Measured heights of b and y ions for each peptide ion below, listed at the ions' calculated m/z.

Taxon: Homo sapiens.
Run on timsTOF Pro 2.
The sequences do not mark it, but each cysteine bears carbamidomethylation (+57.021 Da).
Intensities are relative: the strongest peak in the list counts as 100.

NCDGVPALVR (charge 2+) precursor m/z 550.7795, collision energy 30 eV
[275.081, 41] (b2+)
[387.271, 8] (y3+)
[390.108, 17] (b3+)
[447.129, 58] (b4+)
[458.309, 34] (y4+)
[546.198, 33] (b5+)
[555.361, 100] (y5+)
[654.430, 80] (y6+)
[711.451, 45] (y7+)
[826.478, 27] (y8+)

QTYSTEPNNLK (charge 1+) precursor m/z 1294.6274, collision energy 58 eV
[585.336, 100] (y5+)
[710.299, 58] (b6+)
[902.458, 16] (y8+)
[1065.521, 69] (y9+)
[1148.522, 39] (b10+)

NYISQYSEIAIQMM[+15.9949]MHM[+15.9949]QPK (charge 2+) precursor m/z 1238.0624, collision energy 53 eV
[278.114, 26] (b2+)
[372.224, 25] (y3+)
[391.198, 24] (b3+)
[478.230, 100] (b4+)
[656.318, 13] (y5+)
[985.426, 28] (b8+)
[1065.435, 45] (y8+)
[1169.547, 43] (b10+)
[1193.493, 26] (y9+)
[1377.615, 46] (y11+)
[1490.699, 25] (y12+)

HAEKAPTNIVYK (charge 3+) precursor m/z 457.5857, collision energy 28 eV
[209.103, 19] (b2+)
[269.143, 41] (b5++)
[310.176, 94] (y2+)
[338.146, 58] (b3+)
[368.193, 52] (b7++)
[409.245, 96] (y3+)
[417.740, 77] (y7++)
[466.241, 22] (b4+)
[481.756, 46] (b9++)
[531.291, 87] (b10++)
[537.278, 61] (b5+)
[636.372, 100] (y5+)
[735.378, 39] (b7+)
[737.419, 33] (y6+)
[834.472, 14] (y7+)
[849.421, 35] (b8+)
[905.509, 36] (y8+)

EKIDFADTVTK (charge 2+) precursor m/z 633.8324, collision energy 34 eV
[248.160, 65] (y2+)
[258.145, 75] (b2+)
[371.229, 28] (b3+)
[448.277, 100] (y4+)
[563.304, 9] (y5+)
[633.324, 43] (b5+)
[634.341, 23] (y6+)
[704.361, 9] (b6+)
[781.409, 9] (y7+)
[819.388, 22] (b7+)
[896.436, 61] (y8+)
[1009.520, 72] (y9+)
[1019.504, 47] (b9+)

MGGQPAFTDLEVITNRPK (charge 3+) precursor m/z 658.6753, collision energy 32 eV
[364.724, 12] (y6++)
[374.149, 52] (b4+)
[514.310, 46] (y4+)
[542.239, 100] (b6+)
[615.357, 40] (y5+)
[728.441, 11] (y6+)
[800.938, 57] (y14++)
[905.382, 11] (b9+)
[956.552, 14] (y8+)
[1069.636, 52] (y9+)
[1147.509, 12] (b11+)
[1285.711, 74] (y11+)

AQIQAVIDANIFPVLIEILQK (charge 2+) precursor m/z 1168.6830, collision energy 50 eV
[313.187, 36] (b3+)
[388.255, 9] (y3+)
[441.246, 27] (b4+)
[512.283, 100] (b5+)
[611.351, 60] (b6+)
[630.382, 39] (y5+)
[724.435, 40] (b7+)
[839.462, 9] (b8+)
[910.499, 25] (b9+)
[1024.542, 32] (b10+)
[1052.671, 77] (y9+)
[1137.626, 45] (b11+)
[1199.740, 19] (y10+)
[1284.695, 19] (b12+)
[1312.824, 26] (y11+)
[1426.867, 19] (y12+)
[1497.904, 8] (y13+)
[1612.931, 37] (y14+)